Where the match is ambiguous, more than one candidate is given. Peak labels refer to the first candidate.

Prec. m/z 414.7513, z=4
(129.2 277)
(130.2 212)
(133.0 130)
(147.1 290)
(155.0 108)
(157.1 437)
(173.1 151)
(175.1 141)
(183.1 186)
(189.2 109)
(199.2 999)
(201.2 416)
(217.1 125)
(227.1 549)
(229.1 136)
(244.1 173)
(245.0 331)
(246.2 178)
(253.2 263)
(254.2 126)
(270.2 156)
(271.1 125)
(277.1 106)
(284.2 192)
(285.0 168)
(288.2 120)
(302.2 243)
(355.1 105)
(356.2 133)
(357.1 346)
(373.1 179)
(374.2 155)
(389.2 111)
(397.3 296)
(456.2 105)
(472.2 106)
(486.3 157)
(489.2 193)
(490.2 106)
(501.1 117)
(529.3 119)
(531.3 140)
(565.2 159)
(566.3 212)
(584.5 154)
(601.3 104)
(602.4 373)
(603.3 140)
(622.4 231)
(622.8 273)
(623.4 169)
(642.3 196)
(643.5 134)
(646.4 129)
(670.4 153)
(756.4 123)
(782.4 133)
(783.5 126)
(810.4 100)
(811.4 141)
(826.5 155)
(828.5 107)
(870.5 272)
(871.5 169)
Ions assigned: 147.1 (y(1)) | 489.2 (y(4)) | 245.0 (y(4)^2+) | 602.4 (y(5)) | 622.4 (y(10)^2+) | 229.1 (b(2)) | 201.2 (a(2)) | 603.3 (y(5) iso1)
Candidate: VEAIIRPFKLDQVK
Confidence: 0.99
Mods: none; Molecular formula: C77H130N20O20; Calculated mass: 1654.9770 Da; Cleavages seen: 5 of 13; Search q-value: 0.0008; From protein: Nitrogen regulatory protein P-II (Tery_2842, Q110Q8); Protein positions: 4-17; Protein's organism: Trichodesmium erythraeum; Residues the ladder does not order: V1-E2, A3-I4, I5-K9, D11-V13

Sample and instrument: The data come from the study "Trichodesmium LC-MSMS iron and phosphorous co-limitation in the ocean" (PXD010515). The sample analysed here came from Trichodesmium erythraeum IMS101. The protein sample was treated with trypsin for digestion. Mass spectrometer used: Orbitrap Fusion. Fragment tolerance: 0.5 m/z.